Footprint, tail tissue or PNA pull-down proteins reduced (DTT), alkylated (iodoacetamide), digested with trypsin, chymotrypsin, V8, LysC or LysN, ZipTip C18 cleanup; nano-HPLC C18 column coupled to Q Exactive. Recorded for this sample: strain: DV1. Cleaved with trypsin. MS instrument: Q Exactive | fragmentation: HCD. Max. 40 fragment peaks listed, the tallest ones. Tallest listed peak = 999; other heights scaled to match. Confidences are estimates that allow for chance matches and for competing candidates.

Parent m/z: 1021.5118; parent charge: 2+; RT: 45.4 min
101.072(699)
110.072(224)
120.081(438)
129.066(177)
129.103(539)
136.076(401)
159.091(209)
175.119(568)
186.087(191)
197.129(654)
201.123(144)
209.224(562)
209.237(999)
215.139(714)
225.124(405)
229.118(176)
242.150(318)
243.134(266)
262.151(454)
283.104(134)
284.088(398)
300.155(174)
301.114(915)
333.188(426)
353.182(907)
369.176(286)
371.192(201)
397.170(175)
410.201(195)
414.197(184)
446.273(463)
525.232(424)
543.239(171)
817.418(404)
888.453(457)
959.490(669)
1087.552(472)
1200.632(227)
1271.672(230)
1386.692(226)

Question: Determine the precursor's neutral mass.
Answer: That works out to 2041.009 Da: (m/z − 1.00728) × 2.

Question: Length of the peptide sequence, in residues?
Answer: 19 residues long.

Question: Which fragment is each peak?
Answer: 101.072 Imm-Q, 175.119 y1, 186.087 internal QG, 201.123 internal DI-CO, 215.139 a2, 225.124 b2-H2O, 229.118 internal DI, 242.150 internal LQ, 243.134 b2, 262.151 y2, 300.155 internal IDA, 301.114 internal QGD, 333.188 y3, 353.182 b3-H2O, 371.192 b3, 410.201 b4-H2O, 414.197 internal LQGD, 446.273 y4, 525.232 b5-H2O, 543.239 b5, 817.418 y7, 888.453 y8, 959.490 y9, 1087.552 y10, 1200.632 y11, 1271.672 y12, 1386.692 y13

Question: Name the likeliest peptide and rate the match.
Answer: ELQGDIDALQAANQELASR
Confidence: very strong, 99%
Other candidates: none

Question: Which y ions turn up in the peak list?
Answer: y1, y2, y3, y4, y7, y8, y9, y10, y11, y12 and y13.

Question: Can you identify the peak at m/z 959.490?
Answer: That's y9 at m/z 959.490, in other words the last 9 residues (AANQELASR), charge 1+.

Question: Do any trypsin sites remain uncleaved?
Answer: No site was missed.